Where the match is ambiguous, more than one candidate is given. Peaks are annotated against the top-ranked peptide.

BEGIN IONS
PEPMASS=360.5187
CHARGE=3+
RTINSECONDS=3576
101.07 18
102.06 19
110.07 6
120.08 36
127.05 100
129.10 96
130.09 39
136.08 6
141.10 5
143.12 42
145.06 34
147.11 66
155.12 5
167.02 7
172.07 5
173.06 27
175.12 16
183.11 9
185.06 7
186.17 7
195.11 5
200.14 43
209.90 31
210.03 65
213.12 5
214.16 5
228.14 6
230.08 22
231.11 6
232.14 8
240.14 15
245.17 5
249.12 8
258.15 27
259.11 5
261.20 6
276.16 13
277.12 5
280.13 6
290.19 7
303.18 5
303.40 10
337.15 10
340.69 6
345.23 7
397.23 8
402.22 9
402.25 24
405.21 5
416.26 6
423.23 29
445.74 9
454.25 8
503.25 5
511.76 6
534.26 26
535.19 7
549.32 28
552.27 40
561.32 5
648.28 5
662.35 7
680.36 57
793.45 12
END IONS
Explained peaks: a1 (129.10); y1 (147.11); y5 (680.36); a2 (200.14); y1-17 (130.09); imm F (120.08); y3 (423.23); int EKEF (534.26); imm E (102.06); y5-18 (662.35); y5^2+ (340.69); b2 (228.14); y3-18 (405.21)
Best candidate: K(+27.99)ADGEKEFK
Match probability: 80%
Not ruled out: another sequence or form [20%]
Measured neutral mass: 1078.534 Da

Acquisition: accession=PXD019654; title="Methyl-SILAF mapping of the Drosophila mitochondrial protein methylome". Sample species: Drosophila melanogaster. Proteolysis: trypsin. MS/MS fragmentation: HCD.